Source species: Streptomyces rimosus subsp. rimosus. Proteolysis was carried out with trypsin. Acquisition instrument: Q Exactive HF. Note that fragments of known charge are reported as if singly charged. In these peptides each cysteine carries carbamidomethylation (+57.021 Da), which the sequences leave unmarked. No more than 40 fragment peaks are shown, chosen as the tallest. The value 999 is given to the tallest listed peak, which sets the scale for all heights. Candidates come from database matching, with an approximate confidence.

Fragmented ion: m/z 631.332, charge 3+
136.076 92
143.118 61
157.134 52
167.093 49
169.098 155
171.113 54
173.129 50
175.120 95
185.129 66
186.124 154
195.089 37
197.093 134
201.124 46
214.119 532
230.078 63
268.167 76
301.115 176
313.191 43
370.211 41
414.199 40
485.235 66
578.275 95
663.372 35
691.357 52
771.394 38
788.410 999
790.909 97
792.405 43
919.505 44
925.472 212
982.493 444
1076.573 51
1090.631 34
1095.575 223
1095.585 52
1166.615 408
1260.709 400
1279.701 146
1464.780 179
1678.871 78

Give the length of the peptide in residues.
Residues: 20.

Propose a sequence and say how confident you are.
VNVN[Deamidated]GGAIALGHPIGMSGAR
Probability correct: 0.98

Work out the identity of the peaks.
143.118 int(LG-CO)
157.134 int(AI-CO)
167.093 int(GH-CO)
171.113 int(LG)
175.120 y1
185.129 int(AI)
186.124 a2
195.089 int(GH)
197.093 b2-NH3
214.119 b2
230.078 int(N[Deamidated]GG)
268.167 int(PIG)
301.115 int(N[Deamidated]GGA)
313.191 b3
485.235 b5
578.275 y6
691.357 y7
771.394 y8-NH3
788.410 y8
925.472 y9
982.493 y10
1095.575 y11
1166.615 y12
1279.701 y13
1464.780 y16
1678.871 y18

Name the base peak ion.
Assignment for m/z 788.410: y8, i.e. the last 8 residues (PIGMSGAR), charge 1+.

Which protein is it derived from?
Probable acetyl-CoA acetyltransferase (SRIMR7_12435, A0ABY3Z019), residues 345 to 364.

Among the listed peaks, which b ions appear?
b2, b3 and b5.